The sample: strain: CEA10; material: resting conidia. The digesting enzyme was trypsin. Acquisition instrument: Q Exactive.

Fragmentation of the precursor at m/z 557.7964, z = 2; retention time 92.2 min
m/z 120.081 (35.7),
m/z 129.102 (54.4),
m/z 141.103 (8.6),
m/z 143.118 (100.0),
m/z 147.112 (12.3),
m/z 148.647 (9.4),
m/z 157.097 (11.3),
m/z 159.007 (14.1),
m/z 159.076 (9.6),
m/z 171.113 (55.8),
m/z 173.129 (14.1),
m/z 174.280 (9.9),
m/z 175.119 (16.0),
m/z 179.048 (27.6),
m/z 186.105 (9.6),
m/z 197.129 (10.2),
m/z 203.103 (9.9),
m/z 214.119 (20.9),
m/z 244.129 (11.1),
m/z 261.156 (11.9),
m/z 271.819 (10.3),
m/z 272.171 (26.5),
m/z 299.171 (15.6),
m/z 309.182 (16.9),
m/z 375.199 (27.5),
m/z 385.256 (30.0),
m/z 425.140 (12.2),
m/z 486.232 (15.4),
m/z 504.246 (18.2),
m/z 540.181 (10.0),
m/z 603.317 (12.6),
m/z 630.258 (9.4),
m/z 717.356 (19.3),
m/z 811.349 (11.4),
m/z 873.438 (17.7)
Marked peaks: y_1+ 147.112; y_2+ 261.156; y_3+ 375.199; y_4+ 504.246; y_5+ 603.317; y_6+ 717.356; y_8+ 873.438; b_2+ 171.113; b_4+ 299.171; y_1-H2O+ 129.102; y_2-NH3+ 244.129; y_4-H2O+ 486.232; a_2+ 143.118; int. GV 157.097; int. VN 214.119
ID: GLAGVNVENNK
Estimated confidence: 99%
Modified residues: none
Formula: C46H79N15O17
Calculated monoisotopic mass: 1113.5778 Da
Share of listed intensity explained: 57%
Bond coverage: 9 of 10